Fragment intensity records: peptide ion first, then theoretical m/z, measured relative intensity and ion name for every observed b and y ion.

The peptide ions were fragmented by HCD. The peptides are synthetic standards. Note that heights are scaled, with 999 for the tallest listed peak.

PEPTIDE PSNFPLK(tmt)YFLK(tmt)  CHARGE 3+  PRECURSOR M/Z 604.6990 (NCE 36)
683.947 <999> [y7++] 299.135 <260> [b3+] 489.360 <200> [y2+] 799.492 <190> [y4+] 858.018 <190> [y10++] 636.428 <180> [y3+] 376.276 <170> [y1+] 578.878 <160> [y5++]
757.481 <160> [y8++] 635.420 <110> [y6++] 814.502 <110> [y9++] 185.092 <100> [b2+] 446.203 <60> [b4+] 507.303 <10> [b7++] 1156.749 <10> [y5+] 1366.886 <10> [y7+]

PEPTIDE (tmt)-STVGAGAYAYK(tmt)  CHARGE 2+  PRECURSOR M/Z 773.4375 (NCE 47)
418.250 <999> [b2+] 317.202 <939> [b1+] 376.276 <559> [y1+] 574.340 <549> [b4+] 702.398 <539> [b6+] 773.435 <470> [b7+] 517.318 <370> [b3+] 539.339 <360> [y2+]
645.377 <290> [b5+] 610.376 <230> [y3+] 936.499 <110> [b8+] 901.498 <40> [y6+] 1029.557 <40> [y8+] 1007.536 <30> [b9+] 844.477 <20> [y5+] 972.535 <20> [y7+]

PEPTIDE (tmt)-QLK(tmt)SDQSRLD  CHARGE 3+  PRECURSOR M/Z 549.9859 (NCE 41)
515.818 <999> [b5++] 618.321 <678> [y5+] 358.229 <369> [b1+] 623.364 <321> [b7++] 579.848 <250> [b6++] 414.789 <238> [b3++] 820.380 <190> [y7+] 471.313 <166> [b2+]
645.864 <166> [y9++] 458.305 <119> [b4++] 490.262 <83> [y4+] 733.348 <71> [y6+] 247.129 <59> [y2+] 589.322 <59> [y8++] 134.045 <36> [y1+] 403.230 <36> [y3+]
202.119 <24> [y3++]

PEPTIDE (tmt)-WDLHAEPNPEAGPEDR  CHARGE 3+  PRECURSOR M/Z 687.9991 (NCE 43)
531.276 <999> [b2+] 644.361 <669> [b3+] 391.213 <380> [b4++] 175.119 <270> [y1+] 870.395 <210> [y8+] 290.146 <150> [y2+] 781.419 <130> [b4+] 573.263 <120> [y5+]
1081.491 <90> [y10+] 426.732 <80> [b5++] 416.250 <60> [b1+] 491.253 <60> [b6++] 516.241 <60> [y4+] 773.342 <60> [y7+] 852.457 <50> [b5+] 981.499 <30> [b6+]
435.701 <20> [y8++] 984.438 <20> [y9+] 1281.571 <10> [y12+]

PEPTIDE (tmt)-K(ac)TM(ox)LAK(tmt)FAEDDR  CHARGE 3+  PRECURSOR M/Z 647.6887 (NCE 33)
648.359 <999> [b3+] 290.146 <420> [y2+] 175.119 <170> [y1+] 826.460 <70> [b10++] 400.276 <40> [b1+] 405.173 <20> [y3+] 595.373 <20> [b6++] 883.974 <20> [b11++]
501.323 <10> [b2+] 647.354 <10> [y9++] 668.907 <10> [b7++]

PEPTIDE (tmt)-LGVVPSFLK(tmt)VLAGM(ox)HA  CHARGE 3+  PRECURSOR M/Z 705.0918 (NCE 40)
598.413 <999> [b4+] 499.344 <799> [b3+] 227.114 <789> [y2+] 700.458 <669> [b9++] 749.992 <490> [b10++] 870.563 <460> [b13++] 806.534 <300> [b11++] 400.276 <240> [b2+]
842.052 <240> [b12++] 343.254 <220> [b1+] 782.497 <120> [b6+] 929.566 <100> [b7+] 431.171 <80> [y4+] 1042.650 <60> [b8+] 502.208 <50> [y5+] 374.149 <40> [y3+]
615.292 <20> [y6+] 944.081 <20> [b14++]

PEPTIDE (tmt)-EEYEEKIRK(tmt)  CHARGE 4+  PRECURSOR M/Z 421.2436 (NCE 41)
488.255 <999> [b2+] 359.213 <809> [b1+] 451.803 <500> [y5++] 516.324 <420> [y6++] 387.282 <300> [y4++] 376.276 <260> [y1+] 323.234 <150> [y3++] 651.319 <130> [b3+]
266.692 <80> [y2++] 597.856 <50> [y7++] 780.361 <40> [b4+] 532.377 <10> [y2+] 662.377 <10> [y8++]

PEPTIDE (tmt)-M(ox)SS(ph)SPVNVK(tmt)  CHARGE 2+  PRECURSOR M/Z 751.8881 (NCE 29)
376.276 <999> [y1+] 785.508 <919> [y5+] 872.540 <919> [y6+] 377.206 <350> [b1+] 589.387 <350> [y3+] 475.344 <260> [y2+] 464.238 <180> [b2+] 718.268 <80> [b4+]
914.389 <70> [b6+] 631.236 <60> [b3+] 1126.571 <60> [y8+] 1039.539 <50> [y7+]